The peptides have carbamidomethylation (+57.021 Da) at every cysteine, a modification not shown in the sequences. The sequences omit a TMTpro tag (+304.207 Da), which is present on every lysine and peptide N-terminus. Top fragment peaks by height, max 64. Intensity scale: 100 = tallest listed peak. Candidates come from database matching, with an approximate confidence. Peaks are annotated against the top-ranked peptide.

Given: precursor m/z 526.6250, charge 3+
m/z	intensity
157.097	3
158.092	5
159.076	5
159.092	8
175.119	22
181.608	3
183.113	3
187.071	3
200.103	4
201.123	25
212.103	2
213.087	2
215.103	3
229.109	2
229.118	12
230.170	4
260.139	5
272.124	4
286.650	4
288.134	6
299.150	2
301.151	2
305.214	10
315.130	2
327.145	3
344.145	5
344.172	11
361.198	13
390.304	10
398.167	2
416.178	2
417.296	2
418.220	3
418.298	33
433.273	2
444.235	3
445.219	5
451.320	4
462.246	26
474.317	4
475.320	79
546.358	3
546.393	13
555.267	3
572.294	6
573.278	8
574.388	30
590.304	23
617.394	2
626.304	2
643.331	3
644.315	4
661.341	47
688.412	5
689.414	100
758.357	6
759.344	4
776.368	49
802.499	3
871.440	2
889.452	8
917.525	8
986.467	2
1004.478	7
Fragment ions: y(1)+ at 175.12, y(2)+ at 361.20, y(3)+ at 462.25, y(4)+ at 590.30, y(5)+ at 661.34, y(6)+ at 776.37, y(7)+ at 889.45, y(8)+ at 1004.48, b(1)+ at 418.30, b(2)+ at 475.32, b(3)+ at 574.39, b(4)+ at 689.41, b(5)+ at 802.50, b(6)+ at 917.53, y(1)-NH3+ at 158.09, y(2)-NH3+ at 344.17, y(3)-H2O+ at 444.24, y(3)-NH3+ at 445.22, y(4)-H2O+ at 572.29, y(4)-NH3+ at 573.28, y(4)-H2O++ at 286.65, y(5)-H2O+ at 643.33, y(5)-NH3+ at 644.32, y(6)-H2O+ at 758.36, y(6)-NH3+ at 759.34, y(7)-H2O+ at 871.44, y(8)-H2O+ at 986.47, a(1)+ at 390.30, a(3)+ at 546.39, internal-GV at 157.10, internal-DA-CO at 159.08, internal-DA at 187.07, internal-AQ at 200.10, internal-DL-CO at 201.12, internal-VD at 215.10, internal-DL at 229.12, internal-TW-CO at 260.14, internal-GVD at 272.12, internal-TW at 288.13, internal-AQT at 301.15, internal-DAQ at 315.13, internal-DLD at 344.15, internal-DAQT at 416.18, imm. W at 159.09, intact tag at 305.21
First choice: LGVDLDAQTWR (0.99)
Mods: only the fixed ones
Formula: C64[13C]7H113N17[15N]2O21
Theoretical neutral mass: 1576.8534 Da
Precursor error: -0.1 ppm
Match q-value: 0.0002
Species: Homo sapiens
Observed mass: 1576.853 Da

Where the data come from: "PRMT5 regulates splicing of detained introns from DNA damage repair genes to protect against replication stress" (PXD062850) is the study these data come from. The sample derives from Homo sapiens. The sample: material: Merkel cell carcinoma cells. Cleavage enzyme: trypsin. MS2 spectra: HCD, acquired on Orbitrap Eclipse.